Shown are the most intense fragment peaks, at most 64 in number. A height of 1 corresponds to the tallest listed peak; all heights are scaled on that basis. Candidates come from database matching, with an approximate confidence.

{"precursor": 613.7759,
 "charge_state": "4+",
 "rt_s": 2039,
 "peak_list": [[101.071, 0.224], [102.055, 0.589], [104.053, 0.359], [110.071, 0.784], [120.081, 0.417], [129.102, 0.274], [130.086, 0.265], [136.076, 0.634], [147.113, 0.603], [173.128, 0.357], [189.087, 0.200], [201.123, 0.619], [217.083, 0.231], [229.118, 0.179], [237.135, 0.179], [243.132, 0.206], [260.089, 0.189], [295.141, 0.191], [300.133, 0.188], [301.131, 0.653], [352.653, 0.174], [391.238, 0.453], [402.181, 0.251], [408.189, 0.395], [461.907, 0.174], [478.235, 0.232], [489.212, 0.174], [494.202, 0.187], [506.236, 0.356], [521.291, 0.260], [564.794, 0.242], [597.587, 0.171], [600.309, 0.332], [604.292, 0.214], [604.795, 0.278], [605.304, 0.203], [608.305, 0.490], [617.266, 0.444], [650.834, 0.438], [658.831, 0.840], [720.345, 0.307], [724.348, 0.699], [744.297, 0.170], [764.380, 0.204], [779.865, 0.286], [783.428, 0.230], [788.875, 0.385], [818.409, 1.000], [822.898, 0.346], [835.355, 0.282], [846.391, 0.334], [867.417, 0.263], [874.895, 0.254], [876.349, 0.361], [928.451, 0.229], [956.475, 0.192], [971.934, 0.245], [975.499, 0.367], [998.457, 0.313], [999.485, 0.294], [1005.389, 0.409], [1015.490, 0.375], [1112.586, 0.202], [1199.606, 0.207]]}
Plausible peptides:
  YHTSQSGDEM[Oxidation]TSLSEYVSRMK (moderate, 65%)
  YHTSQSGDEMTSLSEYVSRM[Oxidation]K (very weak, 30%)
From protein: Heat shock protein HSP 90-beta (HSP90AB1, P08238)
Protein positions: 457-477
Organism: Homo sapiens
Observed mass: 2451.074 Da
Labelled peaks under the best match:
147.113	y1
521.291	y4
783.428	y6
999.485	y8
1112.586	y9
1199.606	y10
600.309	y10²⁺
650.834	y11²⁺
724.348	y12²⁺
788.875	y13²⁺
846.391	y14²⁺
874.895	y15²⁺
301.131	b2
402.181	b3
489.212	b4
617.266	b5
352.653	b6²⁺
876.349	b8
1005.389	b9
129.102	y1-H2O
130.086	y1-NH3
779.865	y13-H2O²⁺
300.133	b5-H2O²⁺
744.297	b7-NH3
494.202	b9-H2O²⁺
173.128	internal SL-CO
189.087	internal TS
201.123	internal SL
217.083	internal SE
260.089	internal SGD
101.071	Q immonium
102.055	E immonium
104.053	M immonium
110.071	H immonium
136.076	Y immonium

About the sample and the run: This one is from Homo sapiens. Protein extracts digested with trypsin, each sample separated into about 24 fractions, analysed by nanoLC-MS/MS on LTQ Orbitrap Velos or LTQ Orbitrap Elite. Protein digestion was performed with trypsin. Which fragmentation method? HCD.